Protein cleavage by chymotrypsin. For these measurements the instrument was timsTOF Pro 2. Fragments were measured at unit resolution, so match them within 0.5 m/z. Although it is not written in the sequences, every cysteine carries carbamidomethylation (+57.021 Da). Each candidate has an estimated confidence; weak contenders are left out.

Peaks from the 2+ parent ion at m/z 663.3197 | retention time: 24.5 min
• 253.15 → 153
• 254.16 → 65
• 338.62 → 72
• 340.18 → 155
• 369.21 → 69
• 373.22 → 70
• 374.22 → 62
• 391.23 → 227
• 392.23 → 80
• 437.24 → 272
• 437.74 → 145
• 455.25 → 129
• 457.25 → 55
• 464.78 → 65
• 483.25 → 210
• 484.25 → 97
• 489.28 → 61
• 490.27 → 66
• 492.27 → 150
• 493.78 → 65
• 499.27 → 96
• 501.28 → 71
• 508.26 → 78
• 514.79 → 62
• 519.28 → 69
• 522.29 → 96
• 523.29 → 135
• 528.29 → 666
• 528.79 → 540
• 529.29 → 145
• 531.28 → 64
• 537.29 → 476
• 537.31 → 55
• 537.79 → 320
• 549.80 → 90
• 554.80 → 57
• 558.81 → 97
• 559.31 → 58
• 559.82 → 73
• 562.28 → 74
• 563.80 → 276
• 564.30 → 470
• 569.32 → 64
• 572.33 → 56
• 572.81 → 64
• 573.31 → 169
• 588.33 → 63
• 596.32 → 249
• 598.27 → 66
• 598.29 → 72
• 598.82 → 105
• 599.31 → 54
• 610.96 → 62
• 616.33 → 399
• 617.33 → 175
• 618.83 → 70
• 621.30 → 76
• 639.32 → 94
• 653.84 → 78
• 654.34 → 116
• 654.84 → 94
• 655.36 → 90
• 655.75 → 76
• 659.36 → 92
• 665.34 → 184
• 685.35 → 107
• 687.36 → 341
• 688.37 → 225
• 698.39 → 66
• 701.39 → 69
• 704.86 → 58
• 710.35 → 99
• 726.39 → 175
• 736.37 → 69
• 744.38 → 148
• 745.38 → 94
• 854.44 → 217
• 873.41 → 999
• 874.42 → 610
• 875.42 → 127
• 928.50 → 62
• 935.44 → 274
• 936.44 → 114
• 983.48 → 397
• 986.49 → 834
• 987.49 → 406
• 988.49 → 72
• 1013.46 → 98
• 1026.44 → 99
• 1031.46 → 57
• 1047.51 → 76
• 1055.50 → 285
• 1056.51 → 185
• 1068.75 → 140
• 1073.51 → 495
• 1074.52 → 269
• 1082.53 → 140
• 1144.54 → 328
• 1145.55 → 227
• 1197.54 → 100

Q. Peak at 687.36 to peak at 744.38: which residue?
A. Peak-to-peak difference 57.02; matches glycine (G), residue mass 57.02.

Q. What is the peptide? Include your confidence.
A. KDFPGAAGEISAY (confidence 0.99)

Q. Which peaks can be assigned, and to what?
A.
  253.15 y2
  340.18 y3
  639.32 y6
  710.35 y7
  935.44 y10
  1082.53 y11
  1197.54 y12
  391.23 b3
  616.33 b6
  687.36 b7
  744.38 b8
  873.41 b9
  437.24 b9 2+
  986.49 b10
  1073.51 b11
  537.29 b11 2+
  1144.54 b12
  621.30 y6-H2O
  373.22 b3-H2O
  528.29 b5-NH3
  598.29 b6-H2O
  726.39 b8-H2O
  1055.50 b11-H2O
  588.33 a6
  659.36 a7
  654.34 precursor-H2O 2+
  392.23 b3 isotope
  617.33 b6 isotope
  874.42 b9 isotope
  936.44 y10 isotope
  987.49 b10 isotope
  1074.52 b11 isotope
  1145.55 b12 isotope

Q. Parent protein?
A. Band 4.1-like protein 2 (EPB41L2, O43491), residues 565 to 577.

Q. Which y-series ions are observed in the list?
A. y2, y3, y6, y7, y10, y11 and y12.

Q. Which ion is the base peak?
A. The signal at m/z 873.41 corresponds to b9, namely the first 9 residues (KDFPGAAGE), charge 1+.

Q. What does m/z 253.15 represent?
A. m/z 253.15 is identified as y2, representing the last 2 residues (AY), charge 1+.